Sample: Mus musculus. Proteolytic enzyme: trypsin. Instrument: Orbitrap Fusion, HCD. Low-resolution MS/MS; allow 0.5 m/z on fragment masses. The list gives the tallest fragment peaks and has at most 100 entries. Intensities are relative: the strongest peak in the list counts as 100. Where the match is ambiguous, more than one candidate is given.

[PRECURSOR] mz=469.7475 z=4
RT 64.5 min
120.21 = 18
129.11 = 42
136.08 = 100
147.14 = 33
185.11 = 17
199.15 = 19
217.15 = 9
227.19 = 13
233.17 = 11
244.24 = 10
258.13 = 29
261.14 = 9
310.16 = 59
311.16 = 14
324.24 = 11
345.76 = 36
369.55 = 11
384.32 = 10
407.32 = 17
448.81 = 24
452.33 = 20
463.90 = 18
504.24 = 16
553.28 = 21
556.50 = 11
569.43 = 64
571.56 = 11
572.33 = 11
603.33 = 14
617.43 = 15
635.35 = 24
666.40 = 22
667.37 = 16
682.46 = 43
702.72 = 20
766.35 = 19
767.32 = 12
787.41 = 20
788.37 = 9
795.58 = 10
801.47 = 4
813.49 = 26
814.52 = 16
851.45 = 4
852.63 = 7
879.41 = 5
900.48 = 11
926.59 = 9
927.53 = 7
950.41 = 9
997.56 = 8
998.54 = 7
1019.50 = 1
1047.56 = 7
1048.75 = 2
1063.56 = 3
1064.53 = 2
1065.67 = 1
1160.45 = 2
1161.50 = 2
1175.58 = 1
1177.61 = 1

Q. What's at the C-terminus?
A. It is lysine (K).

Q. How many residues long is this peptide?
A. The peptide is 15 residues long.

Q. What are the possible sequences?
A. YGREEMLALFLKDYK 0.99

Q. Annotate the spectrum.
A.
imm. F: 120.21
y1-H2O: 129.11
imm. Y: 136.08
y1: 147.14
y2: 310.16
y7^2: 463.90
y4: 553.28
b5: 635.35
y5: 666.40
b6: 766.35
b6 isotope: 767.32
y6: 813.49
y6 isotope: 814.52
a7: 851.45
b7: 879.41
y7: 926.59
b8: 950.41
y8: 997.56
y8 isotope: 998.54
b9: 1063.56
b9 isotope: 1064.53

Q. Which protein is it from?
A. GRB10-interacting GYF protein 2 (Gigyf2, Q6Y7W8), residues 43 to 57.

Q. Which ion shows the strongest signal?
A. m/z 136.08 is imm. Y: the immonium ion of tyrosine.

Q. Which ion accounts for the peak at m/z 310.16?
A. mz=310.16; ion=y2; description=the last 2 residues (YK), charge 1+